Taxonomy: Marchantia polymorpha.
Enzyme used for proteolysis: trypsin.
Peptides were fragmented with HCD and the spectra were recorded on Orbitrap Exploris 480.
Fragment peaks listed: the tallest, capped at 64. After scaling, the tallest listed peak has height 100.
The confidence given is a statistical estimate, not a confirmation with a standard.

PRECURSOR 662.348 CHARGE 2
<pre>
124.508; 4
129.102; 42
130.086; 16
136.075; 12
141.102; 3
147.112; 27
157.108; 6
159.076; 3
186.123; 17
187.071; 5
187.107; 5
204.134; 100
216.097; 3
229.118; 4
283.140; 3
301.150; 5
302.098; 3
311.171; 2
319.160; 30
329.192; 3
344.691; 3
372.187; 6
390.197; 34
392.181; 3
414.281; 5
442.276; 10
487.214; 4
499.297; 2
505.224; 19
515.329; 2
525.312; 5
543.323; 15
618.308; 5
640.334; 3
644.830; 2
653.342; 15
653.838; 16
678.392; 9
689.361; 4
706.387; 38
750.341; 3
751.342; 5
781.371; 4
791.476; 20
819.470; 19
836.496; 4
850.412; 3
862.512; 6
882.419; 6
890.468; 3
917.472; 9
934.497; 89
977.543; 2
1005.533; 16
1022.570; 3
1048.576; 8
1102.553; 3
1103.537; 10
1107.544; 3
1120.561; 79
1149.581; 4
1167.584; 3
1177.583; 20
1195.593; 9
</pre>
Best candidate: RTAITYIDADGK (secure, 99%)
Elemental formula: C57H94N16O20; Theoretical neutral mass: 1322.6830 Da; Backbone bonds with an ion: 10 of 11; Species: Marchantia polymorpha; Residues whose order the peaks leave open: T2-A3
Annotation:
y1 +K	147.112
y2 +G	204.134
y3 +D	319.160
y4 +A	390.197
y5 +D	505.224
y6 +I	618.308
y7 +Y	781.371
y8 +T	882.419
y11 +TAI	1167.584
b3 +RTA	329.192
b4 +I	442.276
b5 +T	543.323
b6 +Y	706.387
b7 +I	819.470
b8 +D	934.497
b9 +A	1005.533
b10 +D	1120.561
b11 +G	1177.583
y1-H2O	129.102
y1-NH3	130.086
y2-H2O	186.123
y2-NH3	187.107
y3-H2O	301.150
y4-H2O	372.187
y5-H2O	487.214
y11-H2O	1149.581
b5-H2O	525.312
b6-NH3	689.361
b6-H2O++	344.691
b8-NH3	917.472
b10-H2O	1102.553
b10-NH3	1103.537
a4	414.281
a5	515.329
a6	678.392
a7	791.476
a9	977.543
p-H2O++	653.342
p-NH3++	653.838
int. DA-CO	159.076
int. DA	187.071
int. ID	229.118
int. DAD	302.098
int. YID	392.181
imm(Y)	136.075